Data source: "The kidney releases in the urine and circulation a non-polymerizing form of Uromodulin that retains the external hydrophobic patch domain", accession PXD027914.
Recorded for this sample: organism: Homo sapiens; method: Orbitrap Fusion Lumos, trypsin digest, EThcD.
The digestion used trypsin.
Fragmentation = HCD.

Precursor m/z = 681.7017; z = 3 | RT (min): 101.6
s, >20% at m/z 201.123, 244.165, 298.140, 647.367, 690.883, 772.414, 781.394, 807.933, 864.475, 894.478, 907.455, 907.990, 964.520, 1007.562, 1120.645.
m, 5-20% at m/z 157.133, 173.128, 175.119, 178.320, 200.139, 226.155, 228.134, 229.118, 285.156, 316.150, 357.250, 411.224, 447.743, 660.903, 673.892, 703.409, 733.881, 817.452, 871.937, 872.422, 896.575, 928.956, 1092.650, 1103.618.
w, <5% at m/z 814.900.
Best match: DLSLAYSPGVAEPVREIAR
Certainty: very likely
Modified residues: none
Molecular formula: C90H147N25O29
Precursor mass error: +1.8 ppm
Backbone bonds with an ion: 7 of 18
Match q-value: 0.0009
Observed mass: 2042.083 Da
Annotation:
175.119 y1
201.123 a2
228.134 internal GVA
229.118 b2
298.140 b3-H2O
316.150 b3
411.224 b4-H2O
647.367 y12^2
690.883 y13^2
772.414 y14^2
807.933 y15^2
864.475 y16^2
907.990 y17^2